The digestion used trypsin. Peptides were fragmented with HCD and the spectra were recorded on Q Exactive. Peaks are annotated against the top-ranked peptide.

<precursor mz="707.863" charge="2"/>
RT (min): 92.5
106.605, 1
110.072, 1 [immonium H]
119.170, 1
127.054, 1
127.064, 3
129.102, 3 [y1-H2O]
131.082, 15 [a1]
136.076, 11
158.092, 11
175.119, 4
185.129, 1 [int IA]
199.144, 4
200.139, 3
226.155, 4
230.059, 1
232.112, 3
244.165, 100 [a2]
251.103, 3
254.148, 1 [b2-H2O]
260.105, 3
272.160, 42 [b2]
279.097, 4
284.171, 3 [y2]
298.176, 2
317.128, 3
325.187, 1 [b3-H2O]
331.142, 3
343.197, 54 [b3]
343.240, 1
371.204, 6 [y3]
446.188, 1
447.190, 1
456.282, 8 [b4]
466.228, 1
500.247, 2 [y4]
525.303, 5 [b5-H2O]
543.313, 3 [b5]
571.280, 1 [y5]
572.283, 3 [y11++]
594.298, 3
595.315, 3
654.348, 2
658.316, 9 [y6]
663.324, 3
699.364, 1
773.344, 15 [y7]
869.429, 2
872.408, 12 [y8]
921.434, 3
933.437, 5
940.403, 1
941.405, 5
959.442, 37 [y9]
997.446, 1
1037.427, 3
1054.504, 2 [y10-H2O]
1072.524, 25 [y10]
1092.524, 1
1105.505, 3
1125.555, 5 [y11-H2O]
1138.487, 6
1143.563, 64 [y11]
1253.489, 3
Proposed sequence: [Carbamidomethyl]-TIALSVDSAESHK
Confidence: uncertain, 50%
Other contenders: something unlisted, uncertain, 50%